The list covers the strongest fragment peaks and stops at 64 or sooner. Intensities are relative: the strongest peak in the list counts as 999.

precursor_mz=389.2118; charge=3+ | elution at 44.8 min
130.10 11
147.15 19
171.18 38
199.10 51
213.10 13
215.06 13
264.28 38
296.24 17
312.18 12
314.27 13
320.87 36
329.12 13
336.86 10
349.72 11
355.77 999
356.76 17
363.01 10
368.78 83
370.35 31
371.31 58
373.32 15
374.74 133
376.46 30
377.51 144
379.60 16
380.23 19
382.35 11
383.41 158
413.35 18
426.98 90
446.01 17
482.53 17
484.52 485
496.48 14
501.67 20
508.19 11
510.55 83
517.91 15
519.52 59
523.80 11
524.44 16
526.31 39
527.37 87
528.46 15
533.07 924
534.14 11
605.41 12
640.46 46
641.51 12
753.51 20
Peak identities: 527.37 y4; 640.46 y5 +I; 320.87 y5^2; 377.51 y6^2 +I; 426.98 y7^2 +V; 484.52 y8^2 +D; 533.07 y9^2 +P; 355.77 y9^3; 199.10 b2 +TP; 526.31 b5 +DVI; 510.55 b9^2; 171.18 a2; 383.41 precursor-18^3; 528.46 y4 iso1; 641.51 y5 iso1
Match: TPDVIIHNEK, 99%
Mods: none
Calculated mass: 1164.6139 Da
Mass error: -0.3 ppm
Matched intensity: 79%
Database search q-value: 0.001
Precursor neutral mass: 1164.614 Da
Residues whose order the peaks leave open: H7-E9

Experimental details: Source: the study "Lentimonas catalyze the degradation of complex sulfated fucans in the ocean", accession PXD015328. The study examines how the marine verrucomicrobium Lentimonas sp. CC4 degrades complex sulfated fucans from brown algae using a large plasmid carrying many glycoside hydrolases and sulfatases. Proteomes were compared across cultures grown in minimal medium on different carbon sources (iota-carrageenan, galactose, fucose, and sulfated fucans from two algae), in triplicate. Sample details: organism: Lentimonas sp; material: cells; extract: soluble proteins, in-gel tryptic digest. The peptides result from digestion with trypsin. Instrument: LTQ Orbitrap, CID. Expect fragment mass errors of up to 0.5 m/z.